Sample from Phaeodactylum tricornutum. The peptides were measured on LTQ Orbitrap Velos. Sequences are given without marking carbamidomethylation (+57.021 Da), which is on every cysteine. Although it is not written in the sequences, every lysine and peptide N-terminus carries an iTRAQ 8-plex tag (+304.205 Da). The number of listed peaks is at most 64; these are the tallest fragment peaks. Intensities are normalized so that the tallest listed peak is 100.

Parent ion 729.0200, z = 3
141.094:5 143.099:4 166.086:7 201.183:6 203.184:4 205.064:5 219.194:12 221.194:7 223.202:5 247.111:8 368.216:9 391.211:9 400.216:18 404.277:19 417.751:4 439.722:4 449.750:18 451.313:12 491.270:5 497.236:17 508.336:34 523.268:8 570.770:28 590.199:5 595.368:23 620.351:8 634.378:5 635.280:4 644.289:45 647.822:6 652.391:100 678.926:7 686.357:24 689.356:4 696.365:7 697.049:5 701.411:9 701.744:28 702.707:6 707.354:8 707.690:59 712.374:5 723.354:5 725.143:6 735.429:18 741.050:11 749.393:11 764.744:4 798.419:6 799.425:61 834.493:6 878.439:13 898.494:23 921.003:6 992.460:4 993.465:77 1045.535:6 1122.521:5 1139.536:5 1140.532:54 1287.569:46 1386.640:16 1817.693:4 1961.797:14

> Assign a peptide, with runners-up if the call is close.
VSEEEDFM[Oxidation]VM[Oxidation]GSGK (99%)

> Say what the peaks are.
205.064 internal M[Oxidation]G | 247.111 internal M[Oxidation]V | 368.216 y5-CH4SO²⁺ | 391.211 y5-H2O²⁺ | 400.216 y5²⁺ | 404.277 b1 | 417.751 y6-CH4SO²⁺ | 449.750 y6²⁺ | 451.313 y1 | 491.270 y7-CH4SO²⁺ | 508.336 y2 | 523.268 y7²⁺ | 595.368 y3 | 620.351 b3 | 634.378 y4-H2O | 652.391 y4 | 707.690 prec-CH4SO³⁺ | 723.354 prec-NH3³⁺ | 735.429 y5-CH4SO | 749.393 b4 | 799.425 y5 | 834.493 y6-CH4SO | 878.439 b5 | 898.494 y6 | 993.465 b6 | 1045.535 y7 | 1122.521 b7-H2O | 1140.532 b7 | 1287.569 b8 | 1386.640 b9

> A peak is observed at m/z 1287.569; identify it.
The peak at m/z 1287.569 is b8: the first 8 residues (VSEEEDFM), charge 1+.

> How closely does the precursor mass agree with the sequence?
The error is -7.2 ppm relative to the theoretical m/z of 729.0253.

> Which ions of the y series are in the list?
y1, y2, y3, y4, y5, y6 and y7.

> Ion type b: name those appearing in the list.
b1, b3, b4, b5, b6, b7, b8 and b9.